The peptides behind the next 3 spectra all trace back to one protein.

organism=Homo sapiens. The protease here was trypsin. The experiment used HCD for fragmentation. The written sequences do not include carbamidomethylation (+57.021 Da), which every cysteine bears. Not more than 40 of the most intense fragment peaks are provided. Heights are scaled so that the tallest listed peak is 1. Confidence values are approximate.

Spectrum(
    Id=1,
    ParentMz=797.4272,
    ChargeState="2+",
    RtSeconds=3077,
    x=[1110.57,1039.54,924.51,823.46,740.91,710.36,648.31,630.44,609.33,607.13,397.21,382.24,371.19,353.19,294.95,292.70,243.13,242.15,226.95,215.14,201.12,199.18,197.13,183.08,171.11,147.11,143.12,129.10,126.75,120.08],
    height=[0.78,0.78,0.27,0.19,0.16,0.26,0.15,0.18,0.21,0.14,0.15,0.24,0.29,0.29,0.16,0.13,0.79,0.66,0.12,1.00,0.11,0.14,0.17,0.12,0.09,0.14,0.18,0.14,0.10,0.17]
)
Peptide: LEAGLAN(deam)TITSFIDK (99%)
Matched peaks: 147.11 y1 | 609.33 y5 | 823.46 y7 | 924.51 y8 | 1039.54 y9 | 1110.57 y10 | 243.13 b2 | 371.19 b4 | 129.10 y1-H2O | 353.19 b4-H2O | 215.14 a2 | 143.12 int GL-CO | 171.11 int GL | 242.15 int AGL | 120.08 imm(F)

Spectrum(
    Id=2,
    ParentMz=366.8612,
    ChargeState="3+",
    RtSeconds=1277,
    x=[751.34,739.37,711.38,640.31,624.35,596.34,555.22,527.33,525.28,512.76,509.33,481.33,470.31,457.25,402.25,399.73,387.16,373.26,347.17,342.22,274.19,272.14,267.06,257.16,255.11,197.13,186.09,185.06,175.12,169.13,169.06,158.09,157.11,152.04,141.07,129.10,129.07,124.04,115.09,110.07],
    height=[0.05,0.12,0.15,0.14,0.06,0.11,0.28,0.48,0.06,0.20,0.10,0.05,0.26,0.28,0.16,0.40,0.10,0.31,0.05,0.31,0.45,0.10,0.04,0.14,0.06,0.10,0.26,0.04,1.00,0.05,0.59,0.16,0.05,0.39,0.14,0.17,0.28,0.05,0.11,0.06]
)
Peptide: GQDDRGPVVR (99%)
Matched peaks: 175.12 y1 | 274.19 y2 | 373.26 y3 | 470.31 y4 | 527.33 y5 | 342.22 y6^2 | 399.73 y7^2 | 457.25 y8^2 | 186.09 b2 | 157.11 y1-H2O | 257.16 y2-NH3 | 512.76 y9-NH3^2 | 169.06 b2-NH3 | 555.22 b5-NH3 | 158.09 a2 | 169.13 int PV-CO | 197.13 int PV | 272.14 int DR | 387.16 int DDR

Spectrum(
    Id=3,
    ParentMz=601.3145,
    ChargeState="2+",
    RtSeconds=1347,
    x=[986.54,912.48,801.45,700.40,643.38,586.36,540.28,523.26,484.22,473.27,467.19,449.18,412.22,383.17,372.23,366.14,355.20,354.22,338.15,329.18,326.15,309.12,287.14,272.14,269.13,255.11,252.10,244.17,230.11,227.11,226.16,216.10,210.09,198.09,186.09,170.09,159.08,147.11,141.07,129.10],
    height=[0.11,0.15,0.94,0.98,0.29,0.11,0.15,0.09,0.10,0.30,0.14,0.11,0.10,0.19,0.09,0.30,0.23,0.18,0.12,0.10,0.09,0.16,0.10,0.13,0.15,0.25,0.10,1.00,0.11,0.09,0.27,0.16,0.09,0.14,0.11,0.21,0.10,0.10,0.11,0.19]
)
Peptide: GGTGQTGGLTQPK (99%)
Matched peaks: 147.11 y1 | 244.17 y2 | 372.23 y3 | 473.27 y4 | 586.36 y5 | 643.38 y6 | 700.40 y7 | 801.45 y8 | 986.54 y10 | 216.10 b3 | 129.10 y1-H2O | 226.16 y2-H2O | 354.22 y3-H2O | 355.20 y3-NH3 | 912.48 y9-NH3 | 198.09 b3-H2O | 255.11 b4-H2O | 383.17 b5-H2O | 484.22 b6-H2O | 141.07 int GT-H2O | 159.08 int GT | 186.09 int GQ | 230.11 int QT | 269.13 int TGQ-H2O | 287.14 int TGQ | 329.18 int TGGL

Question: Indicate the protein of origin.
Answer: Growth/differentiation factor 5 (GDF5, P43026).

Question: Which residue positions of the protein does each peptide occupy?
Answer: GGTGQTGGLTQPK (78-90), LEAGLANTITSFIDK (194-208), GQDDRGPVVR (209-218).

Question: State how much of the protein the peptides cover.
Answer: Residues covered: 38; residues in the protein: 501; coverage: 8%.